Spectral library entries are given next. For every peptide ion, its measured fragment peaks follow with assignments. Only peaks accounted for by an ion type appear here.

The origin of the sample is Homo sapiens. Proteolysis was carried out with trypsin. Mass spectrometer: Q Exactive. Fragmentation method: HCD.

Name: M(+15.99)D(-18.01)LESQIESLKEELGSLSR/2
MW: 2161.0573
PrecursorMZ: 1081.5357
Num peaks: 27
175.12 132 y1
262.15 140 y2
327.13 93 int. ESQ-H2O
345.14 120 int. ESQ
458.23 101 int. LESQ
462.27 125 y4
487.19 49 b4
519.29 455 y5
632.37 372 y6
674.35 64 y12²⁺
730.91 141 y13²⁺
761.41 326 y7
786.42 75 y14-NH3²⁺
786.92 85 y14-NH3²⁺ isotope
794.93 48 y14²⁺
838.45 418 y15²⁺
890.46 639 y8
902.97 116 y16²⁺
959.51 291 y17²⁺
1018.55 597 y9
1131.63 222 y10
1218.67 694 y11
1329.70 117 y12-H2O
1330.69 89 y12-NH3
1347.71 999 y12
1460.79 571 y13
1675.90 248 y15
ID confidence: 90%

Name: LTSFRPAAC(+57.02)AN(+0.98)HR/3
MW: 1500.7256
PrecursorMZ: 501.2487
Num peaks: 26
133.04 12 imm(C(cam))
157.11 24 y1-H2O
158.09 10 y1-NH3
175.12 188 y1
187.14 172 a2
197.13 31 b2-H2O
215.14 71 b2
294.17 65 b5-H2O²⁺
295.15 28 y2-NH3
312.18 999 y2
391.21 46 int. SFR
409.19 11 y3-H2O
427.20 27 y3
449.20 16 y8²⁺
492.26 29 int. TSFR
498.24 29 y4
527.26 11 y9²⁺
586.23 27 int. PAAC(+57.02)AN(+0.98)
600.79 29 y10²⁺
635.30 42 y11-H2O²⁺
644.30 201 y11²⁺
658.27 20 y5
685.82 39 y12-H2O²⁺
694.83 143 y12²⁺
844.46 12 b8
897.40 59 y8
ID confidence: 99%

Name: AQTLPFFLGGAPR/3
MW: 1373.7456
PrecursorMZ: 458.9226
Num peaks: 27
158.09 30 y1-NH3
175.12 86 y1
183.08 46 b2-NH3
200.10 80 b2
217.13 107 int. PF-CO
245.13 132 int. PF
255.15 271 y2-NH3
272.17 69 y2
283.14 127 b3-H2O
301.15 68 b3
326.18 24 y3-NH3
343.21 24 y3
359.20 64 y7²⁺
392.20 72 int. PFF
396.22 74 b4-H2O
400.23 163 y4
414.24 39 b4
440.22 23 y5-NH3
457.25 999 y5
493.28 19 b5-H2O
570.34 265 y6
640.35 41 b6-H2O
658.36 32 b6
717.40 93 y7
787.41 22 b7-H2O
864.47 29 y8
961.52 26 y9
ID confidence: 99%

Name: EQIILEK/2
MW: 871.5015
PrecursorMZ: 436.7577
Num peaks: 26
129.10 393 y1-H2O
130.09 271 y1-NH3
147.11 554 y1
199.18 294 int. II-CO
214.15 90 int. QI-CO
215.14 146 int. LE-CO
227.18 343 int. II
240.10 674 b2-H2O
241.08 61 b2-NH3
242.15 44 int. QI
243.13 153 int. LE
258.11 141 b2
258.14 607 y2-H2O
276.16 562 y2
338.21 61 int. ILE-H2O
340.26 81 int. IIL
353.18 365 b3-H2O
356.22 69 int. ILE
363.23 40 y6-H2O²⁺
371.19 36 b3
389.24 999 y3
466.27 39 b4-H2O
469.30 34 int. IILE
502.32 671 y4
615.41 456 y5
726.44 90 y6-NH3
ID confidence: 99%